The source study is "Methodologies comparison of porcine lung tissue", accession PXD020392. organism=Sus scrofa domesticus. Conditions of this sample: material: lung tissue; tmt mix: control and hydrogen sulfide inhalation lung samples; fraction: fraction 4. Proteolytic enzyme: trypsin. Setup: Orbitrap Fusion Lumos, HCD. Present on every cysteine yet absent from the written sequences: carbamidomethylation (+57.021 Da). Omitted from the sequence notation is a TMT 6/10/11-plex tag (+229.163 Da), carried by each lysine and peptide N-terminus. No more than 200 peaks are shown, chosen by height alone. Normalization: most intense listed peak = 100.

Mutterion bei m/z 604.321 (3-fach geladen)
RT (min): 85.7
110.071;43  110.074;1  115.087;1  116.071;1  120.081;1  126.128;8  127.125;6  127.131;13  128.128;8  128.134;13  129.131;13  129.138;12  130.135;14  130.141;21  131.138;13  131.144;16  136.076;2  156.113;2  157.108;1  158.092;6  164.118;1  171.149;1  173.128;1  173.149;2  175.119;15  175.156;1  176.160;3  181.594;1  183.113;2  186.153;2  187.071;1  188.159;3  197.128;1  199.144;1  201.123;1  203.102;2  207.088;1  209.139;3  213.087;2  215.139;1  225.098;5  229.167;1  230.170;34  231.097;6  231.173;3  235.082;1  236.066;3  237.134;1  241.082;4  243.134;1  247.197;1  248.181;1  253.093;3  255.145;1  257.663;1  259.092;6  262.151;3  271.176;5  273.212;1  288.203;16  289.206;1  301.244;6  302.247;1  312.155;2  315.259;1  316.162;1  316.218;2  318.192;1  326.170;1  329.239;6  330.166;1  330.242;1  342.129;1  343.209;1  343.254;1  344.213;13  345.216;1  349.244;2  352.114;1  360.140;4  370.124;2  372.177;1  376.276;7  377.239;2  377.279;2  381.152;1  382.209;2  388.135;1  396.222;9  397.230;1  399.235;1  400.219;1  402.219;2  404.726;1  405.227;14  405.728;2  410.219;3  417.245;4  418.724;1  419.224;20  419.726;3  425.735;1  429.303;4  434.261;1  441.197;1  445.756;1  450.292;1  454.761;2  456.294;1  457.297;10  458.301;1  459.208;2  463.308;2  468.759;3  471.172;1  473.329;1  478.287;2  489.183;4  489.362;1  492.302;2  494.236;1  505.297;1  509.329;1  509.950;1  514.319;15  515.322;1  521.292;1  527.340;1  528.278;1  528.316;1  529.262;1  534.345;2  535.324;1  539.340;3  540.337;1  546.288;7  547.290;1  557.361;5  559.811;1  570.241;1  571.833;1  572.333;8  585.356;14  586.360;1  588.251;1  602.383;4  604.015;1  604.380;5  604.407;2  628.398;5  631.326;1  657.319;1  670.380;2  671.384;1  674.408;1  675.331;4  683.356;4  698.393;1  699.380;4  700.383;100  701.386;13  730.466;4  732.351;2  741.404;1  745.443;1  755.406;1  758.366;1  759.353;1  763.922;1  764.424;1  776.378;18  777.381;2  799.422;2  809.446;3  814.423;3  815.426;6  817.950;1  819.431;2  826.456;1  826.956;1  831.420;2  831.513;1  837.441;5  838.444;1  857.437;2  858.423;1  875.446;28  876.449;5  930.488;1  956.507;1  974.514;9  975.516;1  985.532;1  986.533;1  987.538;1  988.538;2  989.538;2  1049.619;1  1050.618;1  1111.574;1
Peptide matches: {"NLGADHVVTEEELR": "secure, 99%"}
PTMs: only the fixed ones; Elemental formula: C74[13C]4H128N21[15N]O27; Matched intensity: 76%; Backbone bonds with an ion: 13 of 13; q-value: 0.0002
Matched peaks:
110.071 imm H
126.128 tag reporter
127.125 tag reporter
127.131 tag reporter
128.128 tag reporter
128.134 tag reporter
129.131 tag reporter
129.138 tag reporter
130.135 tag reporter
130.141 tag reporter
131.138 tag reporter
131.144 tag reporter
157.108 y1-H2O
158.092 y1-NH3
171.149 internal-VV-CO
173.128 internal-VT-CO
175.119 y1
183.113 internal-VT-H2O
187.071 internal-AD
199.144 internal-VV
201.123 internal-VT
203.102 internal-TE-CO
209.139 internal-HV-CO
213.087 internal-TE-H2O
215.139 internal-EL-CO
225.098 internal-DH-CO
230.170 intact tag
231.097 internal-TE
231.173 intact tag 13C
237.134 internal-HV
241.082 internal-EE-H2O
243.134 internal-EL
253.093 internal-DH
259.092 internal-EE
271.176 y2-NH3
288.203 y2
289.206 y2 13C
312.155 internal-VTE-H2O
316.218 a1
330.166 internal-VTE
342.129 internal-TEE-H2O
344.213 b1
345.216 b1 13C
360.140 internal-TEE
370.124 internal-EEE-H2O
372.177 internal-EEL
381.152 internal-GADH
388.135 internal-EEE
399.235 y3-H2O
400.219 y3-NH3
410.219 b6-H2O++
417.245 y3
419.224 b6++
419.726 b6++ 13C
429.303 a2
457.297 b2
458.301 b2 13C
459.208 internal-VTEE
468.759 b7++
489.183 internal-TEEE
514.319 b3
515.322 b3 13C
528.278 y4-H2O
529.262 y4-NH3
546.288 y4
547.290 y4 13C
557.361 a4
559.811 b9-H2O++
585.356 b4
586.360 b4 13C
657.319 y5-H2O
675.331 y5
683.356 b5-NH3
700.383 b5
701.386 b5 13C
758.366 y6-H2O
759.353 y6-NH3
776.378 y6
777.381 y6 13C
809.446 a6
819.431 b6-H2O
837.441 b6
838.444 b6 13C
857.437 y7-H2O
858.423 y7-NH3
875.446 y7
876.449 y7 13C
956.507 y8-H2O
974.514 y8
975.516 y8 13C
1111.574 y9
Probably mixed in: FTPVASK [z=2] - y1 376.276, y2 463.308, b2 478.287, y3 534.345, b4 674.408, y5 730.466, b5 745.443, y6 831.513